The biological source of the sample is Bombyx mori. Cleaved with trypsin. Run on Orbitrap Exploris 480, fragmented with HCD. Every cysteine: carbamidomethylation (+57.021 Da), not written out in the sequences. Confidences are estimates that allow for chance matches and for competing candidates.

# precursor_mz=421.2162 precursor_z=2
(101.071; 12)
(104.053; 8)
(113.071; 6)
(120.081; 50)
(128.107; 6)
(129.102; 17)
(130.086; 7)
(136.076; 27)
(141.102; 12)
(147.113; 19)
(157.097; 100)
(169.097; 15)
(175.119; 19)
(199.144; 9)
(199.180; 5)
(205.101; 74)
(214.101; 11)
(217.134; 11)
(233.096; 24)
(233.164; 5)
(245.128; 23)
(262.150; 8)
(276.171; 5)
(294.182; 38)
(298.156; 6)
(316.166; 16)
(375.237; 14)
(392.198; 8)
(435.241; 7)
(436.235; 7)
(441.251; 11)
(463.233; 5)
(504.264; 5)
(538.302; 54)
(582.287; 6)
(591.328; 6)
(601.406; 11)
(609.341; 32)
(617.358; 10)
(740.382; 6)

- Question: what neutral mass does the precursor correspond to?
  840.418 Da = 2 × (m/z − 1.00728).

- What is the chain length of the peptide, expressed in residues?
  A total of 7 residues.

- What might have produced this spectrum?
  TMAPFFK (0.99)

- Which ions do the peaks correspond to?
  [(104.05, "imm(M)"), (120.08, "imm(F)"), (129.10, "y1-H2O"), (130.09, "y1-NH3"), (141.10, "internal AP-CO"), (147.11, "y1"), (169.10, "internal AP"), (205.10, "a2"), (217.13, "internal PF-CO"), (233.10, "b2"), (245.13, "internal PF"), (276.17, "y2-H2O"), (294.18, "y2"), (316.17, "internal APF"), (392.20, "internal PFF"), (441.25, "y3"), (463.23, "internal APFF"), (538.30, "y4"), (609.34, "y5"), (740.38, "y6")]

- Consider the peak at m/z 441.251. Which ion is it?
  The ion y3 gives the peak at m/z 441.251; it corresponds to the last 3 residues (FFK), charge 1+.